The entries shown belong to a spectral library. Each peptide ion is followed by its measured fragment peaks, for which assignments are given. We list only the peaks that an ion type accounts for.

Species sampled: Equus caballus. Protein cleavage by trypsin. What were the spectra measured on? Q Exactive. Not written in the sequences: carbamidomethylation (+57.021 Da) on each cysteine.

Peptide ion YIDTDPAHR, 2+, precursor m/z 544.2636
110.072 9 imm(H)
136.076 100 imm(Y)
175.119 18 y1
189.087 1 int. DT-CO
199.072 2 int. DT-H2O
217.082 2 int. DT
229.119 2 int. ID
240.638 3 y4++
249.160 52 a2
277.155 4 b2
295.152 3 y2-NH3
306.157 2 int. PAH
312.179 3 y2
392.182 2 b3
463.242 6 y4-NH3
480.269 84 y4
595.294 2 y5
696.345 7 y6
793.360 2 y7-H2O
794.347 2 y7-NH3
811.370 23 y7
924.456 3 y8
Certainty: near certain

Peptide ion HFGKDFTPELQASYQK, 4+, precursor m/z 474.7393
101.072 57 imm(Q)
102.056 14 imm(E)
110.072 100 imm(H)
120.081 68 imm(F)
129.103 41 y1-H2O
130.087 18 y1-NH3
136.076 86 imm(Y)
147.113 19 y1
181.097 12 int. TP-H2O
199.108 33 int. TP
223.108 24 int. SY-CO
227.103 44 int. PE
244.130 34 int. KD
251.103 6 int. SY
257.140 29 a2
257.161 20 y2-H2O
258.145 45 y2-NH3
275.172 15 y2
285.135 30 b2
292.130 17 int. YQ
340.187 7 int. PEL
408.196 14 b7-H2O++
417.201 8 b7++
438.235 14 y3
456.722 10 b8-H2O++
465.727 6 b8++
508.240 6 y4-NH3
521.245 12 b9-H2O++
525.268 24 y4
530.250 19 b9++
586.791 5 b10++
596.305 26 y5
707.337 15 y6-NH3
724.362 5 y6
815.385 7 b7-H2O
833.394 11 b7
Certainty: near certain